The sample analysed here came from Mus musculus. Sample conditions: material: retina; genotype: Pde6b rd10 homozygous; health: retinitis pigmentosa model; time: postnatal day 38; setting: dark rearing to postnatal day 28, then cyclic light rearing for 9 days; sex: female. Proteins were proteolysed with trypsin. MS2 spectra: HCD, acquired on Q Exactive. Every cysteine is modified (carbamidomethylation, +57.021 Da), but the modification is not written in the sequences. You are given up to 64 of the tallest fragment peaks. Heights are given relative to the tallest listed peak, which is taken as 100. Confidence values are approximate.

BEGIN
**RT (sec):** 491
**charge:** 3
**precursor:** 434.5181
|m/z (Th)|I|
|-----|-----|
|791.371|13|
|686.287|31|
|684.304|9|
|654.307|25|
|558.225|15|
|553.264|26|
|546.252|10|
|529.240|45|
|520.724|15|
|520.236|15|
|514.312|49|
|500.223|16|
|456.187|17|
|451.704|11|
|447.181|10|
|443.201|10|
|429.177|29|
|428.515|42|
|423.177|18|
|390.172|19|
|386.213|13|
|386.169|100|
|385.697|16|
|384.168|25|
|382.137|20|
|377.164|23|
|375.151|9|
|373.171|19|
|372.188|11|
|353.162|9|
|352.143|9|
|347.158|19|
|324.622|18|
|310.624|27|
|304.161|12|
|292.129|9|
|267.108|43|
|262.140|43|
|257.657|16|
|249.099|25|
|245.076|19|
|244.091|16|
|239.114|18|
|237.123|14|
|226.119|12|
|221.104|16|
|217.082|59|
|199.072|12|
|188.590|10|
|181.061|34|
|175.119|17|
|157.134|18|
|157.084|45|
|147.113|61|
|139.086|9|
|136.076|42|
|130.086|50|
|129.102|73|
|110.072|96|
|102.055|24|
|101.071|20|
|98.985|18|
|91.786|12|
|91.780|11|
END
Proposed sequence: DEHEHTYQDK
Probability correct: 0.99
PTMs: none
Chemical formula: C54H76N16O22
Theoretical neutral mass: 1300.5320 Da
Precursor error: +0.4 ppm
Explained intensity: 56%
Bonds covered: 7 of 9
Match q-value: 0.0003
Source protein: Transmembrane 9 superfamily member 3 (Tm9sf3, Q9ET30)
Taxon: Mus musculus
Termini: one end was not made by the enzyme
Ion assignments: [(101.071, "immonium Q"), (102.055, "immonium E"), (110.072, "immonium H"), (129.102, "y1-H2O"), (130.086, "y1-NH3"), (136.076, "immonium Y"), (147.113, "y1"), (217.082, "a2"), (221.104, "internal HT-H2O"), (239.114, "internal HT"), (244.091, "internal QD"), (245.076, "b2"), (249.099, "internal EH-H2O"), (262.140, "y2"), (267.108, "internal EH"), (292.129, "internal YQ"), (324.622, "b5^2"), (353.162, "y8^3"), (372.188, "y3-H2O"), (373.171, "y3-NH3"), (375.151, "b6^2"), (382.137, "b3"), (428.515, "precursor-H2O^3"), (451.704, "y7-H2O^2"), (520.236, "y8-H2O^2"), (520.724, "y8-NH3^2"), (529.240, "y8^2"), (553.264, "y4"), (654.307, "y5"), (791.371, "y6")]